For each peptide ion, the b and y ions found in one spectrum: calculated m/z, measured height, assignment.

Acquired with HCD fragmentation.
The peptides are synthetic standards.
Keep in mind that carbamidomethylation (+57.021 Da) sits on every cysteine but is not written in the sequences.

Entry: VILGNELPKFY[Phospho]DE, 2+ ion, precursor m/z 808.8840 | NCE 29
148.060	4	y1
213.160	62	b2
263.087	8	y2
326.244	9	b3
626.351	9	b6
653.185	3	y4
702.808	12	y11++
739.435	4	b7
781.280	4	y5
878.333	100	y6
991.417	23	y7
1111.651	4	b10
1120.460	4	y8
1234.503	12	y9
1291.524	49	y10
1404.608	42	y11

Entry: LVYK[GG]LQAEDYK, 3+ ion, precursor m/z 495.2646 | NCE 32
147.113	29	y1
213.160	46	b2
309.684	2	b4++
310.176	83	y2
376.223	2	b3
425.203	24	y3
554.246	20	y4
554.785	13	y8++
618.361	9	b4
625.283	69	y5
636.317	30	y9++
753.341	40	y6
866.425	100	y7
1108.563	15	y8

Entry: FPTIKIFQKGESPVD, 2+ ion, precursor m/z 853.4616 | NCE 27
245.128	14	b2
330.166	90	y3
346.176	24	b3
417.198	46	y4
459.260	20	b4
587.355	29	b5
603.262	15	y6
688.882	26	b12++
700.439	39	b6
731.357	40	y7
737.409	14	b13++
779.927	57	y14++
786.943	100	b14++
847.508	16	b7
859.416	16	y8
975.566	12	b8
1006.484	48	y9
1103.661	19	b9
1119.568	53	y10
1247.663	40	y11
1289.725	27	b11
1360.747	13	y12
1376.757	51	b12
1461.795	11	y13

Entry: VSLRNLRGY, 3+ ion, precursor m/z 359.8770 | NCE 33
182.081	5	y1
239.103	5	y2
389.720	2	y6++
395.204	3	y3
446.262	13	y7++
489.778	100	y8++
508.288	4	y4
622.331	11	y5

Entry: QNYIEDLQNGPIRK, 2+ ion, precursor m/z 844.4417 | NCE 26
243.109	50	b2
303.214	11	y2
406.172	61	b3
519.256	22	b4
570.372	28	y5
684.415	22	y6
723.391	50	y12++
771.389	28	b13++
780.412	61	y13++
812.474	72	y7
925.558	100	y8
1040.585	61	y9
1169.627	89	y10
1282.711	67	y11
1445.775	17	y12

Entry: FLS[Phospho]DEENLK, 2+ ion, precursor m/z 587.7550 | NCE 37
147.113	100	y1
260.197	42	y2
261.160	29	b2
374.240	40	y3
503.282	31	y4
632.325	50	y5
747.352	23	y6
914.350	12	y7

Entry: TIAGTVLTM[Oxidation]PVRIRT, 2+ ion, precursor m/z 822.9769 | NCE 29
120.066	1	y1
215.139	26	b2
276.167	6	y2
286.176	7	b3
343.198	5	b4
389.251	6	y3
444.245	5	b5
543.314	10	b6
601.358	2	y10++
656.398	5	b7
715.911	9	y13++
741.473	7	y6
763.448	26	b14++
772.453	100	y14++
989.556	4	y8
1102.640	4	y9
1430.815	4	y13

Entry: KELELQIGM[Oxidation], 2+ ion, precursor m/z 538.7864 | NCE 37
166.053	73	y1
223.075	100	y2
258.145	7	b2
336.159	18	y3
371.229	11	b3
500.271	15	b4
613.356	18	b5
741.414	22	b6
854.498	4	b7
911.520	2	b8

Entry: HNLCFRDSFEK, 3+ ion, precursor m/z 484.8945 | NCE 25
147.113	33	y1
252.109	25	b2
472.214	17	b7++
510.256	8	y4
515.730	17	b8++
589.264	33	b9++
601.287	33	y9++
653.785	100	b10++
658.309	83	y10++

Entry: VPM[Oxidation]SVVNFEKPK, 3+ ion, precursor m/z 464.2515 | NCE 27
147.113	13	y1
197.128	12	b2
244.166	58	y2
324.689	33	y5++
372.261	30	y3
381.711	27	y6++
480.779	1	y8++
501.303	55	y4
524.295	9	y9++
530.264	93	b5
574.294	1	b10++
597.813	25	y10++
629.333	31	b6
646.339	100	y11++
648.372	72	y5
743.376	25	b7
762.414	57	y6
861.483	15	y7
890.444	1	b8
960.551	3	y8
1047.583	9	y9

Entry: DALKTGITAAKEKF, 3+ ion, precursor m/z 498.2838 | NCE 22
166.086	75	y1
187.071	28	b2
294.181	11	y2
300.155	16	b3
347.200	28	y6++
397.724	56	y7++
400.729	22	b8++
423.224	12	y3
454.266	9	y8++
533.301	62	y10++
551.319	23	y4
586.320	17	b6
597.348	73	y11++
600.335	16	b12++
622.356	34	y5
653.890	100	y12++
664.383	91	b13++
693.393	48	y6
699.404	33	b7
794.441	25	y7
800.451	20	b8

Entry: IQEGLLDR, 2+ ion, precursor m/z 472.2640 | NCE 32
175.119	33	y1
242.150	23	b2
290.146	8	y2
371.193	2	b3
403.230	20	y3
516.314	4	y4
573.336	44	y5
702.378	100	y6
830.437	13	y7